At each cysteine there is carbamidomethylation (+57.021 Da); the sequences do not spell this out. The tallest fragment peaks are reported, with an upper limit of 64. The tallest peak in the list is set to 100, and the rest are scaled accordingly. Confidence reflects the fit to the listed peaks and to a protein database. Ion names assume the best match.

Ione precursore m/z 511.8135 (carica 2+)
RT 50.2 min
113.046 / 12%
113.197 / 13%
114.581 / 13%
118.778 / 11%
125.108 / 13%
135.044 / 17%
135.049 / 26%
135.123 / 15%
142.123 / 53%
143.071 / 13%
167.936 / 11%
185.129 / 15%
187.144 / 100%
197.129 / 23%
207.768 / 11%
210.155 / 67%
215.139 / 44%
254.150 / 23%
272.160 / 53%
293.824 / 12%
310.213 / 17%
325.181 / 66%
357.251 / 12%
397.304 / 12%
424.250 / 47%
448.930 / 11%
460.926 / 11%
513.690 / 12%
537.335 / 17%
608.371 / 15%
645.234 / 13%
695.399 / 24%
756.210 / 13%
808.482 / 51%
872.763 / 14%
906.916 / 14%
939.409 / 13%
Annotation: 210.155 y2; 325.181 y3; 424.250 y4; 537.335 y5; 608.371 y6; 695.399 y7; 808.482 y8; 215.139 b2; 135.123 y1-H2O; 197.129 b2-H2O; 310.213 b3-H2O; 187.144 a2; 185.129 internal AL; 254.150 internal LSA-H2O; 272.160 internal LSA
Proposed peptide: LTLSALVDGK[Label:13C(6)] - high, 99%
Mods: a heavy SILAC label on K10
Calculated mass: 1021.6115 Da
Mass error: +0.9 ppm
Share of listed intensity explained: 64%
Cleavages seen: 7 of 9
Taxon: Mus musculus
Observed mass: 1021.612 Da
Order not shown by the fragments: L1-T2, G9-K10

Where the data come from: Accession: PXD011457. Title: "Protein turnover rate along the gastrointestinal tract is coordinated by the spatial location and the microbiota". Sample source (organism): Mus musculus. Sample conditions: treatment: germ-free. Peptides were generated by digestion with trypsin. The experiment used HCD for fragmentation.